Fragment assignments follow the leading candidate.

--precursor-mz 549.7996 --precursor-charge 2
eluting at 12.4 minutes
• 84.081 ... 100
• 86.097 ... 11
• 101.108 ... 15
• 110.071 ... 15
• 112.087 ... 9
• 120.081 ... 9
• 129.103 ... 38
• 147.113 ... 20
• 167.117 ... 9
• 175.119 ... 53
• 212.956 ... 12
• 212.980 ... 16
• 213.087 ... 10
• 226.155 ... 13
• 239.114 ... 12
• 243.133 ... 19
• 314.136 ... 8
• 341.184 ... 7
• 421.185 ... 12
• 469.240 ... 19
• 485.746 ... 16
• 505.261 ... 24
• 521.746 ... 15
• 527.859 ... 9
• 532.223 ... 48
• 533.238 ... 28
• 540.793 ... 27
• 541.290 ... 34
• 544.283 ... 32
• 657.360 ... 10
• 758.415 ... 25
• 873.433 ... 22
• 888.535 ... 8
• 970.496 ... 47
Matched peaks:
84.081 imm K-NH3
86.097 imm L/I
101.108 a1
112.087 imm R-NH3
175.119 y1
213.087 internal PD
226.155 b2
314.136 internal PDT
341.184 b3
485.746 y9++
540.793 precursor-H2O++
541.290 precursor-NH3++
544.283 y5
657.360 y6
758.415 y7
873.433 y8
970.496 y9
Likeliest peptide: KPDTLGPNTR
Match probability: 0.99
Molecular formula: C46H79N15O16; Intensity explained: 59%; Bond coverage: 6 of 9; Measured neutral mass: 1097.585 Da; Order not shown by the fragments: G6-T9

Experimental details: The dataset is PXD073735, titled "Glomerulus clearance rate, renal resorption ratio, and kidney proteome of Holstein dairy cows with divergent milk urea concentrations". Sample origin: Bos taurus. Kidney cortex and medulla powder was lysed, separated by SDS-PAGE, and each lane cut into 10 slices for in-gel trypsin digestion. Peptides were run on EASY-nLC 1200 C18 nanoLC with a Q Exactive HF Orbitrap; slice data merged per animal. Sample details: strain: German Holstein; material: kidney cortex and medulla; medium: total mixed ration, 15% crude protein. Peptides were produced with trypsin as the protease. Spectrometer: Q Exactive HF.